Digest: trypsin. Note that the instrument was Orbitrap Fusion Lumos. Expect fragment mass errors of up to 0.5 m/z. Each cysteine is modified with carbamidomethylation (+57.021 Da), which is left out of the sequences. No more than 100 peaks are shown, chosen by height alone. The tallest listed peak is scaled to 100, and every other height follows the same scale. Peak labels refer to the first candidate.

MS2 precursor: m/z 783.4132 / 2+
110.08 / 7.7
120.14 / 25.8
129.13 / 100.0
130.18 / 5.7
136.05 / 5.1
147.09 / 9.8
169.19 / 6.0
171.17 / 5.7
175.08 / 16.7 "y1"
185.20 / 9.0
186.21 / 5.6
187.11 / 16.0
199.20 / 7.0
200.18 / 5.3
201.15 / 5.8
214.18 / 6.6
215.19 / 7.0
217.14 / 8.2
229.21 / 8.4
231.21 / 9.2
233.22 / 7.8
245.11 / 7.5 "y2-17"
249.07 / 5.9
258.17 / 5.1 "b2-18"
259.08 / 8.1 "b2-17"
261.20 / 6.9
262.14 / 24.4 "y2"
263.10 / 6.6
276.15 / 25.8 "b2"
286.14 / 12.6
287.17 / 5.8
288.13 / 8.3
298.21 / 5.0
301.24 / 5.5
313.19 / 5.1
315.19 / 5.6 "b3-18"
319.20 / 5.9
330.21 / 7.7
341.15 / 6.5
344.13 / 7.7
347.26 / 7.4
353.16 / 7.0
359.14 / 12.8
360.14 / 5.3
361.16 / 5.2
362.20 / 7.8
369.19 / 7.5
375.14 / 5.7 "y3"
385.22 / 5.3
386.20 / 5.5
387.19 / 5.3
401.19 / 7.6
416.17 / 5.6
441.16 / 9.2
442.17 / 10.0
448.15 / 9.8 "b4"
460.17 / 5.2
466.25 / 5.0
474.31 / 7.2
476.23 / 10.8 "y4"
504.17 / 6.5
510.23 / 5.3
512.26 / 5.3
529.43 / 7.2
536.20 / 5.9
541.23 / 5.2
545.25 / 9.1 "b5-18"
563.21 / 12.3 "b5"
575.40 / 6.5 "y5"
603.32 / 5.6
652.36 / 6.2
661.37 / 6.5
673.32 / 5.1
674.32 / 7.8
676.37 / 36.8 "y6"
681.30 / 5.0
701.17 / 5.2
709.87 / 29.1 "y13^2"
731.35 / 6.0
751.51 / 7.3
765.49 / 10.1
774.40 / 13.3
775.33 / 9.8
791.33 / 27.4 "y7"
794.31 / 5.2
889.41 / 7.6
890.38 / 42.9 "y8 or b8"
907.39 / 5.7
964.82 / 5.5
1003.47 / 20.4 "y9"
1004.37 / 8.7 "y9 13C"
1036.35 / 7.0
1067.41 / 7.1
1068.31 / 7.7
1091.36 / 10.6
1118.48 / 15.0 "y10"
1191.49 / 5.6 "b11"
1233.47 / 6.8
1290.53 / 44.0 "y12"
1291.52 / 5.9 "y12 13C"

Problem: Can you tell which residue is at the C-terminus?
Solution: R, arginine.

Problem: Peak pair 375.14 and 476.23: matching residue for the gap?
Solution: The separation is 101.09, consistent with threonine (T) at residue mass 101.05.

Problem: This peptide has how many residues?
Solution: The peptide is 14 residues long.

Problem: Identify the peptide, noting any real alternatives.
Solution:
1. FKGDDIVDTVTLSR (prob. 0.99)